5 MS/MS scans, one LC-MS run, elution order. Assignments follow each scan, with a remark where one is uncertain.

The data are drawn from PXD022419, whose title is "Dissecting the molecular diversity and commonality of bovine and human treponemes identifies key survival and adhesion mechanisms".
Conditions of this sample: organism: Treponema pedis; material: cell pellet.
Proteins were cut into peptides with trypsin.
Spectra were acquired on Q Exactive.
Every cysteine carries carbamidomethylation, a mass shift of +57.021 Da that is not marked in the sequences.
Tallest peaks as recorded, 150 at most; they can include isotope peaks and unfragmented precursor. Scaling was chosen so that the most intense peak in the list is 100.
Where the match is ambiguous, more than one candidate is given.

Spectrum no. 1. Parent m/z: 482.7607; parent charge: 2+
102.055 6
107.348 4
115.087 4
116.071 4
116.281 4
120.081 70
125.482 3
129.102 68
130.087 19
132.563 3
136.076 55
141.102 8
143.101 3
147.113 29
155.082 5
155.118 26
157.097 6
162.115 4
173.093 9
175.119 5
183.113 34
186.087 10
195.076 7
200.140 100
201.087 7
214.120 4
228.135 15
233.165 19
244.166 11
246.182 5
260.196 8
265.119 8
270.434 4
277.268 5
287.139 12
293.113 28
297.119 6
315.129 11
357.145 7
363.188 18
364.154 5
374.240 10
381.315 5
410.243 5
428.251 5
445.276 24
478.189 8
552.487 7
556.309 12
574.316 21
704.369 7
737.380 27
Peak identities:
- 147.113: y1 +K
- 260.196: y2 +L
- 374.240: y3 +N
- 445.276: y4 +A
- 574.316: y5 +E
- 737.380: y6 +Y
- 228.135: b2 +NL
- 129.102: y1-H2O
- 130.087: y1-NH3
- 428.251: y4-NH3
- 556.309: y5-H2O
- 200.140: a2
- 173.093: EA-CO internal
- 186.087: AN internal
- 201.087: EA internal
- 265.119: YE-CO internal
- 293.113: YE internal
- 297.119: EAN-H2O internal
- 315.129: EAN internal
- 478.189: YEAN internal
- 102.055: E immonium
- 136.076: Y immonium
Sequences that fit:
1. NLYEANLK	98%
Neutral mass: 963.507 Da

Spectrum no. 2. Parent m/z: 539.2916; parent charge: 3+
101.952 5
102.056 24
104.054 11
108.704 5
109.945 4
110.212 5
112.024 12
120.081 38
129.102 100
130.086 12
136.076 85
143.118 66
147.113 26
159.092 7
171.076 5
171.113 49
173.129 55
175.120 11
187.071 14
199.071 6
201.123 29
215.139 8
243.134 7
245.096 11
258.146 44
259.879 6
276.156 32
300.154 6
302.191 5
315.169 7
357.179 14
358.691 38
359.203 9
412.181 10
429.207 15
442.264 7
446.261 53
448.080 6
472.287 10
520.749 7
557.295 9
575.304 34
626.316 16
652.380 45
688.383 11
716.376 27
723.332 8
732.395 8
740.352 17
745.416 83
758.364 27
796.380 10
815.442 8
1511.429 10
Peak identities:
- 147.113: y1 +K
- 276.156: y2 +E
- 446.261: y4 +GL
- 575.304: y5 +E
- 688.383: y6 +L
- 745.416: y7 +G
- 758.364: b7
- 129.102: y1-H2O
- 130.086: y1-NH3
- 258.146: y2-H2O
- 557.295: y5-H2O
- 199.071: b2-H2O
- 626.316: b6-H2O
- 740.352: b7-H2O
- 102.056: a1
- 300.154: GLE internal
- 315.169: KAD internal
- 357.179: GLEG internal
- 429.207: KADN internal
Sequences that fit:
1. ESIKADNIGLEGLEK	99%
Neutral mass: 1614.853 Da

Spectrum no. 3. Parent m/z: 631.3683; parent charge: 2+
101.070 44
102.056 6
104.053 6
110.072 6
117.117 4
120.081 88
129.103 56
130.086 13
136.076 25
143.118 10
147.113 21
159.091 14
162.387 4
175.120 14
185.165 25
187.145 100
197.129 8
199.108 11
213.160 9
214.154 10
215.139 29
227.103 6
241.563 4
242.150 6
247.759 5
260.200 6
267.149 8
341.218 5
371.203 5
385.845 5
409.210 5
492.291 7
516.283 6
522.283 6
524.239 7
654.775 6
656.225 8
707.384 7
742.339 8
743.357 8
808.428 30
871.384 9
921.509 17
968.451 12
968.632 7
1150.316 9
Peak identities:
- 175.120: y1 +R
- 492.291: y4 +FGL
- 707.384: y6 +NT
- 808.428: y7 +T
- 921.509: y8 +L
- 213.160: b2 +VL
- 341.218: b3 +Q
- 516.283: y9-H2O++
- 185.165: a2
- 101.070: Q immonium
- 120.081: F immonium
Sequences that fit:
1. VLQLTNTFGLR	95%
Neutral mass: 1260.722 Da

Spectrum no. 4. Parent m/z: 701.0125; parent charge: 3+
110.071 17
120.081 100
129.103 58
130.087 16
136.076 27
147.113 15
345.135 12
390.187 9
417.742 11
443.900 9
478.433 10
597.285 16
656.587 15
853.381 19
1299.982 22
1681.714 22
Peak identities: no assignments
Sequences that fit: no reliable match
Neutral mass: 2100.016 Da

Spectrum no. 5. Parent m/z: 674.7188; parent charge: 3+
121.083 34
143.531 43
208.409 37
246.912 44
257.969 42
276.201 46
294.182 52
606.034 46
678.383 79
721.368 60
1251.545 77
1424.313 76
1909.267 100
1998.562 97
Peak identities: no assignments
Sequences that fit: no peptide assigned
Neutral mass: 2021.135 Da